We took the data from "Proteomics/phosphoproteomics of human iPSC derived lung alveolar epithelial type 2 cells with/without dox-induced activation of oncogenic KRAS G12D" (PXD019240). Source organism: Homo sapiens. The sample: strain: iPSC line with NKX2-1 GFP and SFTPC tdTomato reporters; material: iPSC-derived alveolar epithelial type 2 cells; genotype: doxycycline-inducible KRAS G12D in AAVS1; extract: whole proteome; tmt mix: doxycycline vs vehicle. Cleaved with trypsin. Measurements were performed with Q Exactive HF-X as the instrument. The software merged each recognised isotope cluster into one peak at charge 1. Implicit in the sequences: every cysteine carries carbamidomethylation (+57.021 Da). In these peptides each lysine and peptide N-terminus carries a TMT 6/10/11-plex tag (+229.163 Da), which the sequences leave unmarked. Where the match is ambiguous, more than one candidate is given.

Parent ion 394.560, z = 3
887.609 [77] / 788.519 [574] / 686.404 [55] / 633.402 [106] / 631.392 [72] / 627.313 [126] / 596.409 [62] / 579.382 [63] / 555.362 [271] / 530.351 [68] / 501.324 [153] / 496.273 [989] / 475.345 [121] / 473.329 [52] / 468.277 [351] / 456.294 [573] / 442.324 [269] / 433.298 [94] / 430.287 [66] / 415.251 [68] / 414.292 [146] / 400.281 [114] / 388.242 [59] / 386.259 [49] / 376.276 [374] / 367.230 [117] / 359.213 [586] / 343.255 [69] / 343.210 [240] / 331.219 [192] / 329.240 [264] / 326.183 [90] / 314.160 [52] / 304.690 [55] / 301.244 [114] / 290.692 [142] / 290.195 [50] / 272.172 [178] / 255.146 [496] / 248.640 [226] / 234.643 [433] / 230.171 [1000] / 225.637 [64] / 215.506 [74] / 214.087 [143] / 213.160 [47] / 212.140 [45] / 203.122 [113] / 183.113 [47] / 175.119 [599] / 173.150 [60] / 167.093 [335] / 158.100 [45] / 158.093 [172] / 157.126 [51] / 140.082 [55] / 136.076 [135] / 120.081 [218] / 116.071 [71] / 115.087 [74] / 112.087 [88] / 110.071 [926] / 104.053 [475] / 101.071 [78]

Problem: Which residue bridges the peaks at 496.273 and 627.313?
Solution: The interval measures 131.040 and matches methionine (M), residue mass 131.040.

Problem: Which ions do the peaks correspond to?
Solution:
  175.119 y_1 +R
  272.172 y_2 +P
  343.210 y_3 +A
  456.294 y_4 +L
  555.362 y_5 +V
  686.404 y_6 +M
  359.213 b_1 +E
  496.273 b_2 +H
  248.640 b_2 2+
  627.313 b_3 +M
  314.160 b_3 2+
  158.093 y_1-NH3
  255.146 y_2-NH3
  326.183 y_3-NH3
  331.219 a_1
  468.277 a_2
  213.160 VL internal
  104.053 imm M
  110.071 imm H
  112.087 imm R-NH3
  230.171 tag ion

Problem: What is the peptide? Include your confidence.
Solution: EHMVLAPR
Estimated confidence: secure, 99%
Lower-ranked matches: nothing close

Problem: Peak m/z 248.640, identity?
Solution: Assignment for m/z 248.640: b_2 2+, i.e. the first 2 residues (EH), charge 2+.

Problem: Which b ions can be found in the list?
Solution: b1, b2 and b3.